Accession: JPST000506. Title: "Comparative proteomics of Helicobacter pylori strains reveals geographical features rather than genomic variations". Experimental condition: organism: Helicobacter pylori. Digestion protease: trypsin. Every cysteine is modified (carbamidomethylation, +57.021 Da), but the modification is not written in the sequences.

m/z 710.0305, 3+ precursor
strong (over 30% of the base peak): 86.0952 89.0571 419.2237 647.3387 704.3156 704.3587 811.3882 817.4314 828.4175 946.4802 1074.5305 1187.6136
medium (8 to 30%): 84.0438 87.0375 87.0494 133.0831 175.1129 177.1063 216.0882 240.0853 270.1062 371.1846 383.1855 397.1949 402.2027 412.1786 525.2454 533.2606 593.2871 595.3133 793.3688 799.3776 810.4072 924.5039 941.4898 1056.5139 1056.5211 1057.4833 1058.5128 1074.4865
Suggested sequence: QAQTLANTLIQELGNNPFR
Estimated confidence: 90%
Calculated mass: 2127.1073 Da; Mass error: -17.6 ppm; Matched intensity: 51%; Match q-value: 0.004; Neutral mass: 2127.070 Da; Termini: one end was not made by the enzyme; Residues the ladder does not order: Q1-T8, N15-R19
Identified fragments: {"y5": 647.3387, "y6": 704.3587, "y7": 817.4314, "y8": 946.4802, "y9": 1074.5305, "y10": 1187.6136, "b8": 828.4175, "b9": 941.4898, "y9-H2O": 1056.5211, "b4-NH3": 412.1786, "b6-H2O": 595.3133, "b8-H2O": 810.4072, "b8-NH3": 811.3882, "imm(E-H2O)": 84.0438, "imm(L/I)": 86.0952}